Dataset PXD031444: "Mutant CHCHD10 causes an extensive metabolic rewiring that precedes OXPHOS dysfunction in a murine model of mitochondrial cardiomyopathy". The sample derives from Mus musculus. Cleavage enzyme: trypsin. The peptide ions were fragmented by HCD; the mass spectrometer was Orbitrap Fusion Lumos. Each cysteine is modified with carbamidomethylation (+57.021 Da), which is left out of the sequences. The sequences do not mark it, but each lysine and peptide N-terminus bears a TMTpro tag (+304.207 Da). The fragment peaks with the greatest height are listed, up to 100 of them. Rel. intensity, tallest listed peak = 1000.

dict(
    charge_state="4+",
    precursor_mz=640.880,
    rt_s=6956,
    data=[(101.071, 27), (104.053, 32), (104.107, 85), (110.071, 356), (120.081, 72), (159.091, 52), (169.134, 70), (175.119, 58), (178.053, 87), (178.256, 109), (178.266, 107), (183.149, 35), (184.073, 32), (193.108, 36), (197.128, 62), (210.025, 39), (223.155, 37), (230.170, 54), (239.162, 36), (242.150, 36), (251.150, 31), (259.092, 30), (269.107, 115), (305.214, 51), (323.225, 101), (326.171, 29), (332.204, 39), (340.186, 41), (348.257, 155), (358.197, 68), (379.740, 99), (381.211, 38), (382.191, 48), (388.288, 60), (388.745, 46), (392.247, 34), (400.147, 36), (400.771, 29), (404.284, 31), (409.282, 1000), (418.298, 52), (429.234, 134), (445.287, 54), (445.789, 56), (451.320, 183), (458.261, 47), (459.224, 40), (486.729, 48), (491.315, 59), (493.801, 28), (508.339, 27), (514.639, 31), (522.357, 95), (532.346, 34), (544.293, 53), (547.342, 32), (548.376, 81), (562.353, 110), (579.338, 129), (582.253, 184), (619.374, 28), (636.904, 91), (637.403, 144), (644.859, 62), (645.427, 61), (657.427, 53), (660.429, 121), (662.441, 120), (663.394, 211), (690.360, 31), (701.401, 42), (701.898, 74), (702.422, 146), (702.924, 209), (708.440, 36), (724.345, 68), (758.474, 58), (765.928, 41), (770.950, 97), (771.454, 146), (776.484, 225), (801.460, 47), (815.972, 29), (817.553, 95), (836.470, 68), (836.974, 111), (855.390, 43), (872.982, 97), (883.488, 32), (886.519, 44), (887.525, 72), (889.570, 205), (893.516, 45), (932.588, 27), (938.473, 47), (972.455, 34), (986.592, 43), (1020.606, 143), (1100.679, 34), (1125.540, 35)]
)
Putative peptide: SVATLLMHMLQVDPLKR [confident]
PTMs: only the fixed ones | Monoisotopic mass: 2559.4890 Da | Share of listed intensity explained: 47% | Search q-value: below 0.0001 | Protein's organism: Mus musculus | Residues the ladder does not order: Q11-V12, P14-K16
Peak assignments: 409.282 = y4++, 110.071 = immonium H, 776.484 = b5, 663.394 = b4, 702.924 = y9++ isotope, 889.570 = b6, 702.422 = y9++, 771.454 = y10++ isotope, 1020.606 = b7, 579.338 = b8++, 836.974 = y11++ isotope, 562.353 = b3, 770.950 = y10++, 817.553 = y4, 636.904 = y8++, 836.470 = y11++, 644.859 = b9++, 491.315 = b2, 175.119 = y1, 758.474 = b5-H2O, 305.214 = whole tag, 382.191 = internal LMH, 701.401 = b10++, 400.147 = internal MHM, 392.247 = b1, 104.053 = immonium M, 326.171 = internal DPL, 400.771 = y4-NH3++, 932.588 = y5, 101.071 = immonium Q